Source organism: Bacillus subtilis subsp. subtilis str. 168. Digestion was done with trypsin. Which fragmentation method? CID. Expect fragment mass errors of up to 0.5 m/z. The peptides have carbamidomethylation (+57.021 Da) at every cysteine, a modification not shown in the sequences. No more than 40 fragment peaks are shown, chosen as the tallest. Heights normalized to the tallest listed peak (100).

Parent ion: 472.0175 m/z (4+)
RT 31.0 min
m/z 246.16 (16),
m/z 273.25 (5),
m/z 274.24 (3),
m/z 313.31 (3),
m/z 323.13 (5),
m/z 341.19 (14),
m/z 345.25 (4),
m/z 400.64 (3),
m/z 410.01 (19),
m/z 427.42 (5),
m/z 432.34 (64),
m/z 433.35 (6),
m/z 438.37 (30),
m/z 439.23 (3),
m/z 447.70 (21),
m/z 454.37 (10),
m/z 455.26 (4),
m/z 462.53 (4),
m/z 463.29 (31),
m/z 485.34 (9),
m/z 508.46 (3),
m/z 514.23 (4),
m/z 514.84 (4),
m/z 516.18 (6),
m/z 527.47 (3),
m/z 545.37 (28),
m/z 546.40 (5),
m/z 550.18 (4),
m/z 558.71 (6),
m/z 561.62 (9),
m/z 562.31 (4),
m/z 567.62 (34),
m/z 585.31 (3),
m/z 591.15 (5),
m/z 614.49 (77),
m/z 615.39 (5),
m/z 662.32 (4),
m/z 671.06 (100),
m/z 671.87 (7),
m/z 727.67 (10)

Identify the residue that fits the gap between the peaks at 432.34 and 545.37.
Observed 113.03, residue mass 113.08, matched to leucine or isoleucine (L/I).

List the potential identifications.
  VTGKNKDDLQQIISAVR | firm

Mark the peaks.
671.06  b12²⁺
614.49  b11²⁺
432.34  y4
545.37  y5
447.70  b12³⁺
410.01  b11³⁺
727.67  b13²⁺
485.34  b13³⁺
433.35  y4 isotope
546.40  y5 isotope
345.25  y3

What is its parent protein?
Nucleotide-binding protein BSU11020 (yitK, O06746), residues 133 to 149.